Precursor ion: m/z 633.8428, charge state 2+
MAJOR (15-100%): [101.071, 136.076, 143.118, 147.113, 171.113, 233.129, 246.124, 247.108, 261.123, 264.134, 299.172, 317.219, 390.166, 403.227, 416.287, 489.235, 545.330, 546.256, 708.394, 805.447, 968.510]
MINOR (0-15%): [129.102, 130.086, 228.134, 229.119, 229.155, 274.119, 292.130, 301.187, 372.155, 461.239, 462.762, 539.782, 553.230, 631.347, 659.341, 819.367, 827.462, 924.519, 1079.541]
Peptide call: AVQYPYEVGIK
How sure: 99%
Chemical formula: C60H91N13O17
Precursor mass error: +4.3 ppm
Protein match: Peroxisomal bifunctional enzyme (EHHADH, Q08426)
Protein positions: 240-250
What each peak is: 805.447 (y_7), 143.118 (a_2), 101.071 (immonium Q), 390.166 (PYE internal), 299.172 (b_3), 171.113 (b_2), 416.287 (y_4), 968.510 (y_8), 264.134 (QY-28 internal), 317.219 (y_3), 261.123 (YP internal), 546.256 (PYEVG internal), 147.113 (y_1), 708.394 (y_6), 233.129 (YP-28 internal), 489.235 (PYEV internal), 545.330 (y_5), 403.227 (y_7^2+), 136.076 (immonium Y), 129.102 (y_1-18), 659.341 (PYEVGI internal), 553.230 (YPYE internal), 130.086 (y_1-17), 228.134 (VQ internal), 1079.541 (y_9-17), 229.119 (EV internal), 292.130 (QY internal), 539.782 (y_9-18^2+), 372.155 (PYE-18 internal)

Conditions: organism=Homo sapiens. The data were collected using HCD fragmentation.